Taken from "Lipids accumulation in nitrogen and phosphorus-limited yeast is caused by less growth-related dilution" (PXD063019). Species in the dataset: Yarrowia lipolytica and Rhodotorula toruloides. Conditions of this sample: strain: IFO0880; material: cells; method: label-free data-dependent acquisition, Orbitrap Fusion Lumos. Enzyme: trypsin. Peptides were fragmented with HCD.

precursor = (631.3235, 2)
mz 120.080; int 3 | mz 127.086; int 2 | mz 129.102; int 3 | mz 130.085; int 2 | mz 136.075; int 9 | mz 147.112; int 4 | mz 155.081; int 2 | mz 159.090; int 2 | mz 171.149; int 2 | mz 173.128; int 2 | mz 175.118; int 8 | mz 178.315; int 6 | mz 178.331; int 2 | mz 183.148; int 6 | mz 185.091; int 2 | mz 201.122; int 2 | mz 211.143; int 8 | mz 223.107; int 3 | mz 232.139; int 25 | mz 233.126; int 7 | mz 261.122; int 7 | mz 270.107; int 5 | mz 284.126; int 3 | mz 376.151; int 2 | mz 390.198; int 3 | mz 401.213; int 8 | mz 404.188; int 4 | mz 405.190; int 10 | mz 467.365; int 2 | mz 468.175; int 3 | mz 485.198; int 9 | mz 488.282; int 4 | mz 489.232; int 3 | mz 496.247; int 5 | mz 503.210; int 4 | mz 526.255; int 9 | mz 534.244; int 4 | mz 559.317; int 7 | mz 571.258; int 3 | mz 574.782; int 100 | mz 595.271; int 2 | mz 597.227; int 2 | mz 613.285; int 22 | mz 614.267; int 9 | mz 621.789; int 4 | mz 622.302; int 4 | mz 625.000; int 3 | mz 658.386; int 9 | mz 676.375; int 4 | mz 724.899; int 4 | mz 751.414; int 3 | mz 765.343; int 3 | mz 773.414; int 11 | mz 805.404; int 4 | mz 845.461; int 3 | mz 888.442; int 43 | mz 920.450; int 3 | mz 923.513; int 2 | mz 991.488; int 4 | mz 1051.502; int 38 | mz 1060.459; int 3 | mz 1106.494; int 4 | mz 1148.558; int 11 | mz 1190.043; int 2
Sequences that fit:
#1 IPYN[+0.9840]DVAALER | near certain
Mods: deamidation on N4
Molecular formula: C56H88N14O19
Precursor error: -2.0 ppm
Residues whose order the peaks leave open: A8-E10
Identified fragments:
136.08 → imm(Y)
175.12 → y1
183.15 → a2
211.14 → b2
233.13 → internal PY-CO
261.12 → internal PY
376.15 → internal PYN[+0.9840]
488.28 → y4
489.23 → b4
526.26 → y9++
559.32 → y5
574.78 → y10++
658.39 → y6
773.41 → y7
888.44 → y8
1051.50 → y9
1148.56 → y10